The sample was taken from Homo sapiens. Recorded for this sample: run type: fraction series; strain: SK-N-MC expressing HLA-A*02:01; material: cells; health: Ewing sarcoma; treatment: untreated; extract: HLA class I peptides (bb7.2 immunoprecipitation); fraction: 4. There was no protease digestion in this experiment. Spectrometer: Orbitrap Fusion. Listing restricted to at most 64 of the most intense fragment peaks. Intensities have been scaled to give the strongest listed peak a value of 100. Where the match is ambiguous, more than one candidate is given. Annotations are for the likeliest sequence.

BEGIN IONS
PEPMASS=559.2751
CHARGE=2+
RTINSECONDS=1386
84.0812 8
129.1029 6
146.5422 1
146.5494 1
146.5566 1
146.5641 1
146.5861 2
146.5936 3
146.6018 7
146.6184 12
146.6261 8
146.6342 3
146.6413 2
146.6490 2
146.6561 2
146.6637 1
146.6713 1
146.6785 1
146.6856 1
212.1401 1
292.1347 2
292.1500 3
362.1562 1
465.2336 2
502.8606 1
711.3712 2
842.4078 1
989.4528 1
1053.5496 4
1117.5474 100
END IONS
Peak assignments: 465.2336 y5, 711.3712 y7 +FV, 842.4078 y8 +M, 989.4528 y9 +M(ox), 212.1401 b2-CH4SO, 84.0812 imm(K-NH3)
Proposed peptides:
  KM(ox)MFVKSSGS, strong
  KMM(ox)FVKSSGS, very weak
Elemental formula: C47H80N12O15S2
Theoretical neutral mass: 1116.5308 Da
Mass error: +4.4 ppm
Bond coverage: 4 of 9
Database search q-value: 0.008
Measured neutral mass: 1116.536 Da
Residues the ladder does not order: F4-V5, K6-S10